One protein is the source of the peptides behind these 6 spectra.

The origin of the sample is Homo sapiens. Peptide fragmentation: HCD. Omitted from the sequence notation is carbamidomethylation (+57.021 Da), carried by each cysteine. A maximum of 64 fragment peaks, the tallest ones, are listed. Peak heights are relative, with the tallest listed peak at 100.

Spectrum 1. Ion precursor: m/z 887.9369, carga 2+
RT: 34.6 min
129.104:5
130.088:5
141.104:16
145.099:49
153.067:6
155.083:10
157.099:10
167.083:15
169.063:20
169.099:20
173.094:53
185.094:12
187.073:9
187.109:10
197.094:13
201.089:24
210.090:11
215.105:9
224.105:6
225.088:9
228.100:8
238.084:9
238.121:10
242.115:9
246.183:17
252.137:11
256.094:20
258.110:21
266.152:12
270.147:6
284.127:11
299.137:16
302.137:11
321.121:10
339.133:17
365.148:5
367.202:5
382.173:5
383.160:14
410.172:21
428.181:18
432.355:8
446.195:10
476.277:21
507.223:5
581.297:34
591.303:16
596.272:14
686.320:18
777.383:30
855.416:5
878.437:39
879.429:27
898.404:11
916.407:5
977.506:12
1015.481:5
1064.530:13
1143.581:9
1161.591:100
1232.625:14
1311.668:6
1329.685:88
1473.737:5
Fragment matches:
246.183: y2 +VK
476.277: y4 +TE
591.303: y5 +D
777.383: y6 +W
878.437: y7 +T
977.506: y8 +V
1064.530: y9 +S
1161.591: y10 +P
581.297: y10^2
1232.625: y11 +A
1329.685: y12 +P
1473.737: y14 +GS
173.094: b2 +TA
302.137: b3 +E
446.195: b5 +GS
129.104: y1-H2O
130.088: y1-NH3
1143.581: y10-H2O
1311.668: y12-H2O
155.083: b2-H2O
284.127: b3-H2O
428.181: b5-H2O
596.272: b7-H2O
145.099: a2
879.429: precursor-NH3^2
141.104: internal PA-CO
157.099: internal SP-CO
167.083: internal SP-H2O
169.063: internal EG-H2O
169.099: internal PA
185.094: internal SP
187.073: internal EG
187.109: internal SV
201.089: internal AE
224.105: internal GSP-H2O
242.115: internal GSP
258.110: internal AEG
266.152: internal PAP
686.320: internal PSVTWD
Putative IDs:
#1 TAEGSPAPSVTWDTEVK (0.99)

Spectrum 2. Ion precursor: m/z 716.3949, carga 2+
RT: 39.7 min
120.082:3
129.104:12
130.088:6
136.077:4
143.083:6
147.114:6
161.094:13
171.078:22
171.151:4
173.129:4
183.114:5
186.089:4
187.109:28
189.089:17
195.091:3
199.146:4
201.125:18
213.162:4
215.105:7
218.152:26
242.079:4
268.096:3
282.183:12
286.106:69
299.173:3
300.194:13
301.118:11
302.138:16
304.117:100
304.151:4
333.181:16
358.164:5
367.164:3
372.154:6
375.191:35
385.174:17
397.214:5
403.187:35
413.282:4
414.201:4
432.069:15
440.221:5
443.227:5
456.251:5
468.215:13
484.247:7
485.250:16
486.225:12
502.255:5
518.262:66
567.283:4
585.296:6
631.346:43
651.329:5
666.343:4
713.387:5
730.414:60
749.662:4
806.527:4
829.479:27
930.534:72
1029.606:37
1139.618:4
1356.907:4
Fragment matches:
147.114: y1 +K
218.152: y2 +A
333.181: y3 +D
518.262: y5 +GQ
631.346: y6 +L
730.414: y7 +V
829.479: y8 +V
930.534: y9 +T
1029.606: y10 +V
189.089: b2 +TS
304.117: b3 +D
403.187: b4 +V
502.255: b5 +V
129.104: y1-H2O
130.088: y1-NH3
201.125: y2-NH3
443.227: y4-H2O
713.387: y7-NH3
171.078: b2-H2O
286.106: b3-H2O
385.174: b4-H2O
484.247: b5-H2O
585.296: b6-H2O
161.094: a2
375.191: a4
171.151: internal VV-CO
186.089: internal GQ
187.109: internal DV-CO
199.146: internal VV
213.162: internal VL
215.105: internal DV
282.183: internal VVT-H2O
299.173: internal LGQ
300.194: internal VVT
301.118: internal GQD
302.138: internal SDV
372.154: internal GQDA
413.282: internal TVVL
414.201: internal LGQD
Putative IDs:
#1 TSDVVTVVLGQDAK (0.99)

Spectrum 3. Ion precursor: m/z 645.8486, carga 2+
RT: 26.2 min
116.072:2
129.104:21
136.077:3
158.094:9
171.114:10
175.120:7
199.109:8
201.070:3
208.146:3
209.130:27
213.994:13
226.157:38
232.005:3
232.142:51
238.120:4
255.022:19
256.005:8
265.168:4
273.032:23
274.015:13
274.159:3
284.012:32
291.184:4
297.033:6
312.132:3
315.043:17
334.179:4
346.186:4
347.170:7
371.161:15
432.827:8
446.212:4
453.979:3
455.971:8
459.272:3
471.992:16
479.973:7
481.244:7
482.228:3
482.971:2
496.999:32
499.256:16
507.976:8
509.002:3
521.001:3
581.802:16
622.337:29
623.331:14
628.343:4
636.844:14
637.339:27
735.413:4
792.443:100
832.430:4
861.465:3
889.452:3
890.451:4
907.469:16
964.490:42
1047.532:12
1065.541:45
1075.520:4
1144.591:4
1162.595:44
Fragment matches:
175.120: y1 +R
232.142: y2 +G
346.186: y3 +N
459.272: y4 +I
622.337: y5 +Y
792.443: y7 +GI
907.469: y8 +N(deam)
964.490: y9 +G
1065.541: y10 +T
1162.595: y11 +P
581.802: y11^2
226.157: b2 +KP
499.256: b5 +TGN(deam)
832.430: b8 +GIY
158.094: y1-NH3
890.451: y8-NH3
1047.532: y10-H2O
1144.591: y11-H2O
208.146: b2-H2O
209.130: b2-NH3
481.244: b5-H2O
482.228: b5-NH3
636.844: precursor-H2O^2
637.339: precursor-NH3^2
171.114: internal GI
199.109: internal PT
334.179: internal GIY
371.161: internal PTGN(deam)
136.077: Imm-Y
Putative IDs:
#1 KPTGN(deam)GIYINGR (0.99)

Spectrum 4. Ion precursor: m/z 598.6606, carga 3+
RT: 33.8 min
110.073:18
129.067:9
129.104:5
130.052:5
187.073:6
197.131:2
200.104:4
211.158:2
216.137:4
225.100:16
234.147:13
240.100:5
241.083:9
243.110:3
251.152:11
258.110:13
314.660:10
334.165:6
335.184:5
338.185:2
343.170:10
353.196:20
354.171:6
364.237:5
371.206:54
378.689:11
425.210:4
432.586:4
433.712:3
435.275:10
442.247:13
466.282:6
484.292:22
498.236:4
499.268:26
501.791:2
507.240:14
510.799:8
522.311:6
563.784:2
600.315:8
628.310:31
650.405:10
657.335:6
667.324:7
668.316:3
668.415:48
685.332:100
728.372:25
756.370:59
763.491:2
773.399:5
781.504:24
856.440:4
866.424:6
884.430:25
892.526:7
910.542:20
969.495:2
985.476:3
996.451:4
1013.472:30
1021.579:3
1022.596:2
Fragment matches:
234.147: y2 +SK
484.292: y4 +LH
668.415: y6 +AL
781.504: y7 +L
910.542: y8 +E
371.206: b3 +RVD
442.247: b4 +A
499.268: b5 +G
628.310: b6 +E
314.660: b6^2
685.332: b7 +G
343.170: b7^2
756.370: b8 +A
378.689: b8^2
884.430: b9 +Q
1013.472: b10 +E
507.240: b10^2
563.784: b11^2 +L
129.104: y1-H2O
216.137: y2-H2O
466.282: y4-H2O
650.405: y6-H2O
763.491: y7-H2O
892.526: y8-H2O
1021.579: y9-NH3
510.799: y9-H2O^2
353.196: b3-H2O
667.324: b7-H2O
334.165: b7-H2O^2
866.424: b9-H2O
433.712: b9-H2O^2
996.451: b10-NH3
498.236: b10-H2O^2
600.315: a6
657.335: a7
728.372: a8
856.440: a9
985.476: a10
129.067: internal AG
187.073: internal DA
200.104: internal AQ
225.100: internal HS
240.100: internal QE-H2O
251.152: internal LH
258.110: internal QE
338.185: internal LHS
364.237: internal LLH
435.275: internal ALLH
110.073: Imm-H
Putative IDs:
#1 RVDAGEGAQELALLHSK (0.99)

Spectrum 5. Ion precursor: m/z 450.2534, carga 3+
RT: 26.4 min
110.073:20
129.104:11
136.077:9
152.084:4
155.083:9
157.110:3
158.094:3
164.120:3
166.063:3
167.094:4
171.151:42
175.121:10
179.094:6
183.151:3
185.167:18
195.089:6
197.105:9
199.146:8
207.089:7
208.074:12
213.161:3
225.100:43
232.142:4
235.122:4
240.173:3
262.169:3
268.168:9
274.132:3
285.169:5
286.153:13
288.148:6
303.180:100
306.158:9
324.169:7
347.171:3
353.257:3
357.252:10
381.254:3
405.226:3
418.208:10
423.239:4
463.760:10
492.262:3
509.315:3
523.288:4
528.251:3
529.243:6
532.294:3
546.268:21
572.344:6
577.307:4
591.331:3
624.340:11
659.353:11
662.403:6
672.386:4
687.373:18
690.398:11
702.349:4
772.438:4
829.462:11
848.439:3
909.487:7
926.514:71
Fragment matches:
175.121: y1 +R
303.180: y2 +Q
418.208: y3 +D
546.268: y4 +Q
659.353: y5 +L
772.438: y6 +L
829.462: y7 +G
926.514: y8 +P
463.760: y8^2
532.294: y9^2 +H
199.146: b2 +VV
423.239: b4 +SH
690.398: b7 +PGL
157.110: y1-H2O
158.094: y1-NH3
285.169: y2-H2O
286.153: y2-NH3
529.243: y4-NH3
909.487: y8-NH3
523.288: y9-H2O^2
268.168: b3-H2O
405.226: b4-H2O
672.386: b7-H2O
171.151: a2
662.403: a7
155.083: internal PG
197.105: internal SH-CO
207.089: internal SH-H2O
225.100: internal SH
235.122: internal HP
306.158: internal VSH-H2O
324.169: internal VSH
381.254: internal PGLL
509.315: internal PGLLQ
624.340: internal PGLLQD
110.073: Imm-H
Putative IDs:
#1 VVSHPGLLQDQR (0.99)

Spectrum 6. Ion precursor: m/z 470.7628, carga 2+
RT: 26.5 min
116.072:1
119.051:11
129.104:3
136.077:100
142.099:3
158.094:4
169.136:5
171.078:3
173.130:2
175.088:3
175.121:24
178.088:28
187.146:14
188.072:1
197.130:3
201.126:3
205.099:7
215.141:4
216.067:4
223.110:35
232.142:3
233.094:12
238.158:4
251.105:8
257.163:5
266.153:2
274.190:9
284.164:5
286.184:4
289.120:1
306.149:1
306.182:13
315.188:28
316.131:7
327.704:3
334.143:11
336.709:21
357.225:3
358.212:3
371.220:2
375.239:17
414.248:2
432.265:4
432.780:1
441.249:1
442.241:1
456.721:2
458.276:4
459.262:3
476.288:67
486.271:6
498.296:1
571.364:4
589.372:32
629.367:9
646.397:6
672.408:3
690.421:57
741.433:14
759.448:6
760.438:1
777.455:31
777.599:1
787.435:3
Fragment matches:
175.121: y1 +R
274.190: y2 +V
375.239: y3 +T
476.288: y4 +T
589.372: y5 +L
690.421: y6 +T
777.455: y7 +S
251.105: b2 +YS
158.094: y1-NH3
257.163: y2-NH3
357.225: y3-H2O
358.212: y3-NH3
458.276: y4-H2O
459.262: y4-NH3
571.364: y5-H2O
286.184: y5-H2O^2
672.408: y6-H2O
336.709: y6-H2O^2
759.448: y7-H2O
233.094: b2-H2O
334.143: b3-H2O
223.110: a2
173.130: internal TV-CO
187.146: internal TL-CO
197.130: internal TL-H2O
201.126: internal TV
215.141: internal TL
136.077: Imm-Y
Putative IDs:
#1 YSTLTTVR (0.99)

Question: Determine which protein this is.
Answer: Nectin-4 (NECTIN4, Q96NY8).

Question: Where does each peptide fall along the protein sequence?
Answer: TSDVVTVVLGQDAK (36-49), RVDAGEGAQELALLHSK (69-85), TAEGSPAPSVTWDTEVK (172-188), VVSHPGLLQDQR (224-235), YSTLTTVR (445-452), KPTGNGIYINGR (495-506).

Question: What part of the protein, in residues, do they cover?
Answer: Residue count: 80 covered of 510 total (16%).